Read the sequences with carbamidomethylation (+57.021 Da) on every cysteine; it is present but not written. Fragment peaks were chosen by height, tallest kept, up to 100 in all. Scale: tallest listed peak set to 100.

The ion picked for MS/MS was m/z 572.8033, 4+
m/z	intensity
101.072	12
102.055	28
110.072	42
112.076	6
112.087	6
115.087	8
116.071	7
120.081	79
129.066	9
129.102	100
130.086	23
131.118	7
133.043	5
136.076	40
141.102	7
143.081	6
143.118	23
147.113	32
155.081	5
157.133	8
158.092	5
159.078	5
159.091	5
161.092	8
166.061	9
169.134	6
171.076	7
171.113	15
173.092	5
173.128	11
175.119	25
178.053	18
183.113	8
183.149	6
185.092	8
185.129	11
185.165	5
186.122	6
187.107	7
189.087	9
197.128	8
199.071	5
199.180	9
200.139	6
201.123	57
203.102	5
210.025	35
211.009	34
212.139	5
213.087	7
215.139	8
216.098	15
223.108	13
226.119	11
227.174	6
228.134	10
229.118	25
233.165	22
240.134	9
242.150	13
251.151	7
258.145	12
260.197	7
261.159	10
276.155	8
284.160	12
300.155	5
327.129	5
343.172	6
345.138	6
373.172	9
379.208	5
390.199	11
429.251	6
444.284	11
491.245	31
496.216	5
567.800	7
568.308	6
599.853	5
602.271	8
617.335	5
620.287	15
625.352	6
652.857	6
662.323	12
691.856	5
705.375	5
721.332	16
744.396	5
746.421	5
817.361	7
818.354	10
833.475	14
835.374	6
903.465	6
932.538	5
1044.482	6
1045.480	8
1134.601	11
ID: VEADRPGKLFIGGLNTETNEK (high, 99%)
PTMs: none
Measured neutral mass: 2287.184 Da
Matched peaks:
102.06  Imm-E
112.09  Imm-R-NH3
120.08  Imm-F
129.10  y(1)-H2O
130.09  y(1)-NH3
147.11  y(1)
201.12  a(2)
228.13  int IGG
229.12  b(2)
258.15  y(2)-H2O
276.16  y(2)
300.16  b(3)
327.13  int NTE-H2O
343.17  int ADR
345.14  int NTE
373.17  y(3)-NH3
390.20  y(3)
491.25  y(4)
602.27  y(5)-H2O
620.29  y(5)
721.33  y(6)
817.36  y(7)-H2O
818.35  y(7)-NH3
835.37  y(7)
1045.48  y(10)-NH3

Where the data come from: Organism: Homo sapiens. Proteolysis was carried out with trypsin. How were the ions fragmented? By HCD.